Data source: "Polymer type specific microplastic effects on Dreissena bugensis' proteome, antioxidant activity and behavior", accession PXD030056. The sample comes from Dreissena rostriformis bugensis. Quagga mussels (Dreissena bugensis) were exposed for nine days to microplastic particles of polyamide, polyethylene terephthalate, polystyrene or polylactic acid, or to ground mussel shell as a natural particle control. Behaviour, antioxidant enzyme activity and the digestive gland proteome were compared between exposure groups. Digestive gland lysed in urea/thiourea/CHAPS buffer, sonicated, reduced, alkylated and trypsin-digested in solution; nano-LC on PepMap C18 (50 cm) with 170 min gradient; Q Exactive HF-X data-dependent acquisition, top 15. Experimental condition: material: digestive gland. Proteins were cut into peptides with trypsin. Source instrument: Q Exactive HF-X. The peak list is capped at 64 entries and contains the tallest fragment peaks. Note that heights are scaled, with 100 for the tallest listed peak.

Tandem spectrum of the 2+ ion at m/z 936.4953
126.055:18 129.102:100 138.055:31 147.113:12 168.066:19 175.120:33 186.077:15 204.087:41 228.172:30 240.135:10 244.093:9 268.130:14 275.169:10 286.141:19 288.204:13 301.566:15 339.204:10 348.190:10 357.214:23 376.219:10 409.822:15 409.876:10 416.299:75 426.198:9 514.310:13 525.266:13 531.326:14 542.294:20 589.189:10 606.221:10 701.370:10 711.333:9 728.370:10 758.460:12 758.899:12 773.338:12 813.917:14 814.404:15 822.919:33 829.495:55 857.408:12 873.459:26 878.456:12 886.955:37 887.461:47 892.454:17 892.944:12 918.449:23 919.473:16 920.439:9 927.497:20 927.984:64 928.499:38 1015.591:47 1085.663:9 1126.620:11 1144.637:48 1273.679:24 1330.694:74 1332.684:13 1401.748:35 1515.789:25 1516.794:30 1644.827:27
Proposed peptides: {"VKENAGEESVANLDKLR": "99%"}
Modified residues: none; Elemental formula: C78H134N24O29; Calculated monoisotopic mass: 1870.9749 Da; Mass error: +0.6 ppm; Cleavages seen: 14 of 16; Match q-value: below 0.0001
Peak annotations: y3 = 416.299, y12 = 1330.694, prec-NH3²⁺ = 927.984, y7 = 829.495, y10 = 1144.637, y9 = 1015.591, y16²⁺+i = 887.461, y16²⁺ = 886.955, y13 = 1401.748, y1 = 175.120, y15²⁺ = 822.919, b2 = 228.172, y14+i = 1516.794, y15 = 1644.827, y14 = 1515.789, y11 = 1273.679, b3 = 357.214, prec-H2O²⁺ = 927.497, b5 = 542.294, y15-NH3²⁺ = 814.404, y4 = 531.326, y15-H2O²⁺ = 813.917, b5-NH3 = 525.266, y2 = 288.204, y6 = 758.460, y16-NH3²⁺ = 878.456, b8 = 857.408, y10-H2O = 1126.620, b7 = 728.370, y13²⁺ = 701.370, b3-H2O = 339.204, b7-NH3 = 711.333, internal EN = 244.093